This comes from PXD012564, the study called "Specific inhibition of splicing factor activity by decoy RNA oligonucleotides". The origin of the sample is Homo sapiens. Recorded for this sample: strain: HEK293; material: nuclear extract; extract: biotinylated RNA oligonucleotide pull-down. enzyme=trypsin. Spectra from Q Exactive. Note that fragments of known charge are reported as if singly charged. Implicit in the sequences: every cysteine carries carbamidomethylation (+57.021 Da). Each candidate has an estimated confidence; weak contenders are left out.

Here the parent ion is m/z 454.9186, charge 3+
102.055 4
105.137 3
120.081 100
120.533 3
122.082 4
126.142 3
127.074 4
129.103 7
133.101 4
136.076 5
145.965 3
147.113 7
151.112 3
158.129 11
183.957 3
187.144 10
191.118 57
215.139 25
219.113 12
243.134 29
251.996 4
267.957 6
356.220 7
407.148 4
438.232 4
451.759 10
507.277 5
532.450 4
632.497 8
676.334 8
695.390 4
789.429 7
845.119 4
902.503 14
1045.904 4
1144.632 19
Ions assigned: E immonium 102.06, F immonium 120.08, y1-H2O 129.10, Y immonium 136.08, y1 147.11, a2 191.12, internal LE-CO 215.14, b2 219.11, internal LE 243.13, internal LEI 356.22, y3 438.23, y7(2+) 451.76, y8-H2O(2+) 507.28, y5 676.33, y6 789.43, y7 902.50, y9 1144.63
Leading candidate: AFLEILHTYQK
Certainty: 0.99
Mods: none; Elemental formula: C65H99N15O17; Calculated monoisotopic mass: 1361.7343 Da; Explained intensity: 78%; Precursor neutral mass: 1361.734 Da; Order taken from the database: A1-F2, L3-E4, H7-T8, Y9-Q10